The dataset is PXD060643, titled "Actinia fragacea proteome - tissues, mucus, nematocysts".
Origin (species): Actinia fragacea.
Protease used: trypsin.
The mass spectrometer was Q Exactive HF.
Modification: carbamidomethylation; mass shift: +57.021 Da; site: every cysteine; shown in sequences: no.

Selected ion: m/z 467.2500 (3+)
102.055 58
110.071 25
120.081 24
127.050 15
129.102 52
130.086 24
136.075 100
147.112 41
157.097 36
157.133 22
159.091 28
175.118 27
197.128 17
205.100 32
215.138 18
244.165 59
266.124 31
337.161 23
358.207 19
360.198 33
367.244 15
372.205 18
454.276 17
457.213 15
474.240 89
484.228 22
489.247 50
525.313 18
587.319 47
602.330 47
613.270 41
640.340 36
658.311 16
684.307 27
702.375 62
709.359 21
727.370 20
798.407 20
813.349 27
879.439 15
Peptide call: RPISADSAIMNPK 99%
Chemical formula: C59H102N18O19S
Calculated monoisotopic mass: 1398.7289 Da
Mass error: -0.5 ppm
Precursor neutral mass: 1398.728 Da
Fragment ions:
y1 147.11
y2 244.17
y3 358.21
y4 489.25
y5 602.33
b3 367.24
b4 454.28
b5 525.31
b6 640.34
b7 727.37
b8 798.41
y1-H2O 129.10
y1-NH3 130.09
b3-H2O++ 175.12
b7-H2O 709.36
Apparently also in the isolation window: HQAFEAELNANR/3 at m/z 467.23, with b2 266.12, b3 337.16, y3 360.20, y4 474.24, b4 484.23, b5 613.27, b6 684.31, b7 813.35